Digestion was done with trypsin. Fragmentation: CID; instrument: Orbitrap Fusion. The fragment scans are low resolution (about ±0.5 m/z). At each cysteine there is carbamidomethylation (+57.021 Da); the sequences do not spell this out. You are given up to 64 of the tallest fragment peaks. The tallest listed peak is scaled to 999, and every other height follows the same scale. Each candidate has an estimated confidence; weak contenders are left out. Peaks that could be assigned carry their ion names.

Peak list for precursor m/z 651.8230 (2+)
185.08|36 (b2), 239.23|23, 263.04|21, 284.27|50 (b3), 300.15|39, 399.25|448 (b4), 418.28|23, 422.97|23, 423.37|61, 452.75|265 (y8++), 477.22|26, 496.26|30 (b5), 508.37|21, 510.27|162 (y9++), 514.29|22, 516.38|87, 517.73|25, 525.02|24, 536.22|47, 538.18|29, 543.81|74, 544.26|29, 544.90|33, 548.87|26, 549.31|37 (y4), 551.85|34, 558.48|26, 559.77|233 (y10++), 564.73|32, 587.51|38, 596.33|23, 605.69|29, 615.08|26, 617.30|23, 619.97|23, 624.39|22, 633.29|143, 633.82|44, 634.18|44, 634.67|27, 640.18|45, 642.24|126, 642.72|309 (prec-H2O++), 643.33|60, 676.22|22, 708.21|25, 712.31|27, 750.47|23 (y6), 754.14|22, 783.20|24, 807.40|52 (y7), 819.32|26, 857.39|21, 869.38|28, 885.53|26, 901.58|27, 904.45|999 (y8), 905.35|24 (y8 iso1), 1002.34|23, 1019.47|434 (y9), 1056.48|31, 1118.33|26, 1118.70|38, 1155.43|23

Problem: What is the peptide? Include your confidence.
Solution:
- ALVDPGNSCTLR (firm, 99%)

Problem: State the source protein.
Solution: Prostaglandin E synthase 2 (AB1Y20_001201, A0AB34KCW6), residues 284 to 295.

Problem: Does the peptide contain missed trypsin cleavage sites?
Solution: No missed cleavages.

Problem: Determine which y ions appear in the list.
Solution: y4, y6, y7, y8, y9 and y10.

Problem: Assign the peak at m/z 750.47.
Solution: m/z 750.47 represents y6, namely the last 6 residues (NSCTLR), charge 1+.